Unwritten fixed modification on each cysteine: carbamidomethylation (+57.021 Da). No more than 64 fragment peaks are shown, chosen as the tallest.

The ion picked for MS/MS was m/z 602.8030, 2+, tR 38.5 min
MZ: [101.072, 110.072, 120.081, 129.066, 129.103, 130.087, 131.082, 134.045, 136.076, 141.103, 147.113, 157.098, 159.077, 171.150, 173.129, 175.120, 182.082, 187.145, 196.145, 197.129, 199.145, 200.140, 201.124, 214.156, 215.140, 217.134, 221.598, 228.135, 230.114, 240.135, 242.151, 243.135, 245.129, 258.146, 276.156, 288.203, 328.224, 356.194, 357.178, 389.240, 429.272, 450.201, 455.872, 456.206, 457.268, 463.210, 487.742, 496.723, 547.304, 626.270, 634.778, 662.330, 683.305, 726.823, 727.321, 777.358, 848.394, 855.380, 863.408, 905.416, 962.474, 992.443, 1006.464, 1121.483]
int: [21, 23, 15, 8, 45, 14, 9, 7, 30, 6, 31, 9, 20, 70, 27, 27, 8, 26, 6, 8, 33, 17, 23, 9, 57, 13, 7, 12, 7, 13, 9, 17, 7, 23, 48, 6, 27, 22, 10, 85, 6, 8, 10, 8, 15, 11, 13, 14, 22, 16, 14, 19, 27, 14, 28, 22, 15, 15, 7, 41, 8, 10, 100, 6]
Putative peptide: VVTGADDMQIR
Est. probability: 99%
Modified residues: none
Formula: C49H85N15O18S
Mass error: -0.3 ppm
From protein: Coatomer subunit beta' (COPB2, P35606)
Species: Homo sapiens
Order not fixed by the main ion series: M8-Q9
Fragment ions:
101.072  imm Q
171.150  a2
175.120  y1
199.145  b2
230.114  internal TGA
240.135  internal VTG-H2O
258.146  internal VTG
288.203  y2
547.304  y4
662.330  y5
777.358  y6
848.394  y7
905.416  y8
1006.464  y9

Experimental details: The biological material was derived from Homo sapiens. Recorded for this sample: material: bladder tissue; method: LC-MS/MS, Q Exactive HF. Fragmentation was done with HCD.